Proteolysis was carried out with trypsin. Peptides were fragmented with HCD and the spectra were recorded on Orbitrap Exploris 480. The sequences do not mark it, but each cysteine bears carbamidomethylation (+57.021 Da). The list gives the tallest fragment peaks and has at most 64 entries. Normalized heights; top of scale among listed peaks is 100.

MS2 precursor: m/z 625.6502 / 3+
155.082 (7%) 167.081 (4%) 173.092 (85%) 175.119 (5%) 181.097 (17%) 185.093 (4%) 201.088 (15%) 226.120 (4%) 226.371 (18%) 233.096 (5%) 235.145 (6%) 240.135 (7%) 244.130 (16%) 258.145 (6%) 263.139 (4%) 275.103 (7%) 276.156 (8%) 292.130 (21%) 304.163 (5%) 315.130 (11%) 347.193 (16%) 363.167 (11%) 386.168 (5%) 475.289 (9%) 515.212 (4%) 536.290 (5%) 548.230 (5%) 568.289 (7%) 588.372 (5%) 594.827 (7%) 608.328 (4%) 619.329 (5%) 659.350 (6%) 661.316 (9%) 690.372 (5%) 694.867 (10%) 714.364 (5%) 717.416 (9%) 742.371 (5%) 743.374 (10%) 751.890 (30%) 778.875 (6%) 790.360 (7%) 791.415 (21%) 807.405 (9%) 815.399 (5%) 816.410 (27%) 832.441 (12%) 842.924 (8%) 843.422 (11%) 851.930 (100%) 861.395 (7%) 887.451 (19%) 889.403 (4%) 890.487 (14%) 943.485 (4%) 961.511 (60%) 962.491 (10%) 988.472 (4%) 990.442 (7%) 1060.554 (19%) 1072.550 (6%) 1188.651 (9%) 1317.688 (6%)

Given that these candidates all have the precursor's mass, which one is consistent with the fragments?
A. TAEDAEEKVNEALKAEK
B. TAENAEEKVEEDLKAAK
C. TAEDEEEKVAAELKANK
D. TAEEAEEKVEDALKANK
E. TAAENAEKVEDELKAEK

Option E.

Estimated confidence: firm, 99%
Peak identities: 155.082 (b2-H2O); 173.092 (b2); 201.088 (internal-AE); 226.120 (b3-H2O); 244.130 (b3); 258.145 (y2-H2O); 276.156 (y2); 315.130 (internal-AEN); 347.193 (y3); 386.168 (internal-AAEN); 475.289 (y4); 568.289 (y15+++); 588.372 (y5); 594.827 (y10++); 659.350 (y11++); 694.867 (y12++); 717.416 (y6); 743.374 (y13-NH3++); 751.890 (y13++); 807.405 (y14-H2O++); 815.399 (b8); 816.410 (y14++); 832.441 (y7); 842.924 (y15-H2O++); 843.422 (y15-NH3++); 851.930 (y15++); 887.451 (y16++); 1060.554 (y9); 1188.651 (y10); 1317.688 (y11)
Likely co-fragmented peptide: EMEAELEDER (2+, m/z 625.77): 175.119 (y1); 304.163 (y2); 548.230 (y4); 661.316 (y5); 790.360 (y6); 861.395 (y7); 990.442 (y8)